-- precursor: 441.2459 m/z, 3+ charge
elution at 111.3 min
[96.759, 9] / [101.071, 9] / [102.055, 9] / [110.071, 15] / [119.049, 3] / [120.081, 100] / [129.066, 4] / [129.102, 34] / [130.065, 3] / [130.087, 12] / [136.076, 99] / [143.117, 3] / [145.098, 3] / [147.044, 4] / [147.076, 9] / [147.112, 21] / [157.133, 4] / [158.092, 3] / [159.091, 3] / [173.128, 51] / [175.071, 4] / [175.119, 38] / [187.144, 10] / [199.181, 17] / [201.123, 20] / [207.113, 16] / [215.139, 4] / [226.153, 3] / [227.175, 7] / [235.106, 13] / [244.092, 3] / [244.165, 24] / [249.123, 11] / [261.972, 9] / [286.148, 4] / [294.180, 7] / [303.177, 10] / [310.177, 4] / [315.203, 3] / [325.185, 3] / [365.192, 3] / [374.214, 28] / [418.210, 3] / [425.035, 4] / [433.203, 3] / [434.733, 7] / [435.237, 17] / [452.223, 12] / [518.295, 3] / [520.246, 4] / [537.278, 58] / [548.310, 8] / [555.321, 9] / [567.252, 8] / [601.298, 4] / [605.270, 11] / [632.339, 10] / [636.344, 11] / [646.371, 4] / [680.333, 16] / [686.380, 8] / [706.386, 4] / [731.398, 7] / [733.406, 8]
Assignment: IKEFPAVYAQR
Posterior probability: 99%
PTMs: none; Elemental formula: C62H96N16O16; Calculated monoisotopic mass: 1320.7190 Da; Error: -2.4 ppm; Backbone bonds with an ion: 6 of 10; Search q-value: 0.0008
Marked peaks:
immonium F 120.081
immonium Y 136.076
y4 537.278
y1 175.119
y3 374.214
int. YA-CO 207.113
int. YA 235.106
y5 636.344
y2 303.177
immonium E 102.055
immonium Q 101.071
b6 686.380
y2-NH3 286.148
y4-NH3 520.246
b4 518.295
y1-NH3 158.092

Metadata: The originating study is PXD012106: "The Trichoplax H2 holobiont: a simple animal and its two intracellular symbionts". The sample was taken from Trichoplax sp. H2. Proteins were subjected to digestion with trypsin. Instrument used: Q Exactive. Fragmentation used: HCD.